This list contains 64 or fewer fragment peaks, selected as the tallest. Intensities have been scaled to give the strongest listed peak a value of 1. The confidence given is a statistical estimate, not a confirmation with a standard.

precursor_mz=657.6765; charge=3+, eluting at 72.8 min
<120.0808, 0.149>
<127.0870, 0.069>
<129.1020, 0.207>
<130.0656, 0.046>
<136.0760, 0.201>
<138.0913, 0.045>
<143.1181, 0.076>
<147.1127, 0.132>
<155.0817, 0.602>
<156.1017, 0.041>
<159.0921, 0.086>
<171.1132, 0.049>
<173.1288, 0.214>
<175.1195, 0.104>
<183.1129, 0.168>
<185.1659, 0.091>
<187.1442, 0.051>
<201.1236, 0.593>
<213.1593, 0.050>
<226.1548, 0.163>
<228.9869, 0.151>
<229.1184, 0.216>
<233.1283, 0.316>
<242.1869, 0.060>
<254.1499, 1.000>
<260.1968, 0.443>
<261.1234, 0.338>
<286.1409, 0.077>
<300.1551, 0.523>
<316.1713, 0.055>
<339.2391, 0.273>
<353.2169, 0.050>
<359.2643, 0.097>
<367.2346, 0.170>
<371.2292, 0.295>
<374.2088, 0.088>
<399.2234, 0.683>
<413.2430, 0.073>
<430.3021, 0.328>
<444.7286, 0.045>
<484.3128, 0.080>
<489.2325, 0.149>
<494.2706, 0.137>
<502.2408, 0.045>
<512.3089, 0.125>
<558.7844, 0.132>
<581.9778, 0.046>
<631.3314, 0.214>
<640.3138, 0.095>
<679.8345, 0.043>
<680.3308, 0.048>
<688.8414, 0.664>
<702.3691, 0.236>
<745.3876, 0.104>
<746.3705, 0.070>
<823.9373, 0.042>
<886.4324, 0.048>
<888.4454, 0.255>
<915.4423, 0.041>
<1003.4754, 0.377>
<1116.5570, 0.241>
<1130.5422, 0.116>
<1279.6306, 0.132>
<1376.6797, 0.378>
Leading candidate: EVPGVIPYIDWAHTFAR
Confidence in the match: almost certain
Modified residues: none
Mass error: +1.3 ppm
Matched intensity: 49%
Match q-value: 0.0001
Observed mass: 1970.008 Da
Residues whose order the peaks leave open: E1-V2, P3-V5, T14-A16
What each peak is:
  120.0808 imm(F)
  136.0760 imm(Y)
  159.0921 imm(W)
  175.1195 y1
  201.1236 a2
  229.1184 b2
  254.1499 int VPG
  316.1713 y5^2
  353.2169 int VPGV
  367.2346 int PGVI
  374.2088 int IPY
  444.7286 y7^2
  489.2325 int PYID
  494.2706 y4
  502.2408 y8^2
  558.7844 y9^2
  631.3314 y5
  640.3138 y10^2
  679.8345 y11-H2O^2
  680.3308 y11-NH3^2
  688.8414 y11^2
  702.3691 y6
  745.3876 y12^2
  888.4454 y7
  1003.4754 y8
  1116.5570 y9
  1279.6306 y10
  1376.6797 y11

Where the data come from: Experimental condition: organism: Metallosphaera javensis; material: whole cells; treatment: none (host monoculture). Proteins were proteolysed with trypsin. Data were collected with HCD fragmentation on Orbitrap Exploris 480.